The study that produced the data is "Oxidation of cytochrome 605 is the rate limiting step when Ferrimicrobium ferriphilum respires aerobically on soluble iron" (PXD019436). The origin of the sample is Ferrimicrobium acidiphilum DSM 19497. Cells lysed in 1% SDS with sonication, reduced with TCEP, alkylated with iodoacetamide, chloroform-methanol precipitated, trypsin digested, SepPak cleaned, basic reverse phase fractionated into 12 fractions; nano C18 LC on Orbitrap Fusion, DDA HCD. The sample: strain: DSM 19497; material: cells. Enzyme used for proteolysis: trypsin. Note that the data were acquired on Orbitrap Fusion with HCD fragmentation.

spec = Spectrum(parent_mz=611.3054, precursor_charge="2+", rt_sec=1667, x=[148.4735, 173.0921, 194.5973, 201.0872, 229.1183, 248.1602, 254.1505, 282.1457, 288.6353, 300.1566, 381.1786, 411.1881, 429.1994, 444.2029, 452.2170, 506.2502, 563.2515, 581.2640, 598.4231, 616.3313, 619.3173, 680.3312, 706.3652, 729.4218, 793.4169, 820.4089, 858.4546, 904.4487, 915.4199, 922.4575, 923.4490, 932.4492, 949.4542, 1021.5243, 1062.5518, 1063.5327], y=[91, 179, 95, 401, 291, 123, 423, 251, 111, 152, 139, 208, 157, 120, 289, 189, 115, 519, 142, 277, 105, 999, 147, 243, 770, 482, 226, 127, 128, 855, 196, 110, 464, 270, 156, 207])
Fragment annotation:
y(3) +M[Oxidation]SK: 381.1786
y(4) +A: 452.2170
y(5) +Q[Deamidated]: 581.2640
y(6) +V: 680.3312
y(7) +L: 793.4169
y(8) +E: 922.4575
y(9) +V: 1021.5243
b(2) +EA: 201.0872
b(3) +V: 300.1566
b(4) +E: 429.1994
y(5)-H2O: 563.2515
y(6)-CH4SO: 616.3313
y(8)-CH4SO: 858.4546
y(8)-H2O: 904.4487
b(3)-H2O: 282.1457
b(4)-H2O: 411.1881
a(2): 173.0921
VE internal: 229.1183
Candidate: EAVELVQ[Deamidated]AM[Oxidation]SK
Est. probability: 0.99
Mods: deamidation on Q7 and oxidation on M9 | Molecular formula: C51H88N12O20S | Theoretical neutral mass: 1220.5959 Da | Precursor mass error: +0.3 ppm | Explained intensity: 64% | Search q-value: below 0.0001 | Protein match: Large ribosomal subunit protein uL1 (rplA, A0A0D8FYQ8) | Location: 23-33 | Species: Ferrimicrobium acidiphilum | Precursor neutral mass: 1220.596 Da | Order not fixed by the main ion series: E1-A2, M9-K11